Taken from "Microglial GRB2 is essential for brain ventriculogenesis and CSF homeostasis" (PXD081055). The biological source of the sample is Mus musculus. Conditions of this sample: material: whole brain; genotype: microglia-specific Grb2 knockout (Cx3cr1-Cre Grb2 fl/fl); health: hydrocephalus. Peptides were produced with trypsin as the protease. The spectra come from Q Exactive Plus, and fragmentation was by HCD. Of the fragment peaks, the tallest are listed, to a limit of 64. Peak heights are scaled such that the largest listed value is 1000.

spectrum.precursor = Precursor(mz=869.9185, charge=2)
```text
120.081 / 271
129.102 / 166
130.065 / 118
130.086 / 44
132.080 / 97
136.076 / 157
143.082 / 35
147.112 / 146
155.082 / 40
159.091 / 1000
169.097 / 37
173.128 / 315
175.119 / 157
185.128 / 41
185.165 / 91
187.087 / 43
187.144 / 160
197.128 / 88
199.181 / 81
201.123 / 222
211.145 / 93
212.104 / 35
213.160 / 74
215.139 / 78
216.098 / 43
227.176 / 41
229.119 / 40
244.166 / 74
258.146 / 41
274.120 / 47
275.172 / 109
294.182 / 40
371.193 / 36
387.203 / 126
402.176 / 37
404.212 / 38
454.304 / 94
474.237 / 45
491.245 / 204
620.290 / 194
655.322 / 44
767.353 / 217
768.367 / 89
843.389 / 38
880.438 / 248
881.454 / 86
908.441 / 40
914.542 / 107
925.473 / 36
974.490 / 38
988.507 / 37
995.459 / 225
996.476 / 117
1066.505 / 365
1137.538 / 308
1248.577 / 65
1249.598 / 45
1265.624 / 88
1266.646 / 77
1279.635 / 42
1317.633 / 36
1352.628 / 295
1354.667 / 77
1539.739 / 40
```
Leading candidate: SLWSQAADLFESEGAK
Confidence in the match: 99%
Modified residues: none | Chemical formula: C77H115N19O27 | Monoisotopic mass: 1737.8210 Da | Mass error: +0.8 ppm | Backbone bonds with an ion: 13 of 15 | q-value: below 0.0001 | Protein match: Glutamyl-tRNA(Gln) amidotransferase subunit A, mitochondrial (Qrsl1, Q9CZN8) | Location: 292-307 | Stretches of unproven order: S1-L2, G14-A15
What each peak is: y1+ 147.112; y3+ 275.172; y4+ 404.212; y5+ 491.245; y6+ 620.290; y7+ 767.353; y8+ 880.438; y9+ 995.459; y10+ 1066.505; y11+ 1137.538; y13+ 1352.628; b2+ 201.123; b3+ 387.203; b4+ 474.237; b11+ 1248.577; y1-H2O+ 129.102; y1-NH3+ 130.086; y3-NH3+ 258.146; b6-H2O+ 655.322; a2+ 173.128; AA internal 143.082; SQ internal 216.098; DL internal 229.119; WS internal 274.120; AADL internal 371.193; WSQ internal 402.176; F immonium 120.081; W immonium 159.091